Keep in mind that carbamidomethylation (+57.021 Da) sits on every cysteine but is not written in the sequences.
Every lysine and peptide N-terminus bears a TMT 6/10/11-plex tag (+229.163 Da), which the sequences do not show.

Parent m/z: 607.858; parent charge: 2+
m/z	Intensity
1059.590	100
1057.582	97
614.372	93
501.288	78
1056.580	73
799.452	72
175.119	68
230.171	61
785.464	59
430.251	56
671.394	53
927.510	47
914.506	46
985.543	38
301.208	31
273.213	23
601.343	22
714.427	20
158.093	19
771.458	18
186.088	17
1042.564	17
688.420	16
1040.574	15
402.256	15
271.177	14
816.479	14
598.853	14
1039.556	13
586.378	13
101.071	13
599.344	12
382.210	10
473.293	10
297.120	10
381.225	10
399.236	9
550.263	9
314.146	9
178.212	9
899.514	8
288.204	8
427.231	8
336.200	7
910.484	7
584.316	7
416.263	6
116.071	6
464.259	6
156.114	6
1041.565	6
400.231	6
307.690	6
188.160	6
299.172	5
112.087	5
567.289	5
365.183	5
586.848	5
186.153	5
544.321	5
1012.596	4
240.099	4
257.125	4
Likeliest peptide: AEALGQQLR
Confidence in the match: confident
Formula: C49[13C]4H92N15[15N]O16
Calculated monoisotopic mass: 1213.6982 Da
Share of listed intensity explained: 65%
Bond coverage: 8 of 8
Protein's organism: Felis catus
Order not fixed by the main ion series: none
Peak labels:
101.071 → Q immonium
112.087 → R-NH3 immonium
158.093 → y(1)-NH3
175.119 → y(1)
186.088 → int. GQ
230.171 → tag ion
257.125 → int. QQ
271.177 → y(2)-NH3
273.213 → a(1)
288.204 → y(2)
299.172 → int. LGQ
301.208 → b(1)
314.146 → int. GQQ
399.236 → y(3)-NH3
402.256 → a(2)
416.263 → y(3)
427.231 → int. LGQQ
430.251 → b(2)
473.293 → a(3)
501.288 → b(3)
544.321 → y(4)
584.316 → y(5)-NH3
586.378 → a(4)
598.853 → parent-H2O 2+
599.344 → parent-NH3 2+
601.343 → y(5)
614.372 → b(4)
671.394 → b(5)
714.427 → y(6)
771.458 → a(6)
785.464 → y(7)
799.452 → b(6)
899.514 → a(7)
910.484 → b(7)-NH3
914.506 → y(8)
927.510 → b(7)

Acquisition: The biological material was derived from Felis catus. Cleavage enzyme: trypsin. Data acquired on Orbitrap Fusion Lumos.